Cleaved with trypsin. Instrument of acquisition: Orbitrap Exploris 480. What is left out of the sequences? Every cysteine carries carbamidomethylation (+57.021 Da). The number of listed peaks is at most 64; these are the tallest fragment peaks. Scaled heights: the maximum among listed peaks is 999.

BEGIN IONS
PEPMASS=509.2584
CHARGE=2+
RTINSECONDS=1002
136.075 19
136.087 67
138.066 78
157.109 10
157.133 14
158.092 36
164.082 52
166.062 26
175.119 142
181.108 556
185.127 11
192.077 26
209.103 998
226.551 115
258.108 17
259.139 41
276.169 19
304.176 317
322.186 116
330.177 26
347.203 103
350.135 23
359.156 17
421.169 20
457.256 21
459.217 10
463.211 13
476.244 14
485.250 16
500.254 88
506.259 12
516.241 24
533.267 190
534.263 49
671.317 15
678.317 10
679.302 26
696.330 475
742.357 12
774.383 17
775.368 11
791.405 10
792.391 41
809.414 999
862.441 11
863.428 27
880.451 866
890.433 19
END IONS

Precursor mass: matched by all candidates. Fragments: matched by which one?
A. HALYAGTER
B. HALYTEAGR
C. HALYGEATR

C, namely HALYGEATR.

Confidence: 99%
Peaks accounted for: 175.12 = y1 | 276.17 = y2 | 347.20 = y3 | 476.24 = y4 | 533.27 = y5 | 696.33 = y6 | 809.41 = y7 | 880.45 = y8 | 209.10 = b2 | 322.19 = b3 | 485.25 = b4 | 671.32 = b6 | 742.36 = b7 | 157.11 = y1-H2O | 158.09 = y1-NH3 | 259.14 = y2-NH3 | 330.18 = y3-NH3 | 459.22 = y4-NH3 | 516.24 = y5-NH3 | 678.32 = y6-H2O | 679.30 = y6-NH3 | 791.41 = y7-H2O | 792.39 = y7-NH3 | 862.44 = y8-H2O | 863.43 = y8-NH3 | 304.18 = b3-H2O | 181.11 = a2 | 457.26 = a4 | 500.25 = precursor-H2O^2+ | 157.13 = int AL-CO | 185.13 = int AL | 258.11 = int GEA | 350.14 = int YGE | 359.16 = int GEAT | 421.17 = int YGEA | 136.08 = immonium Y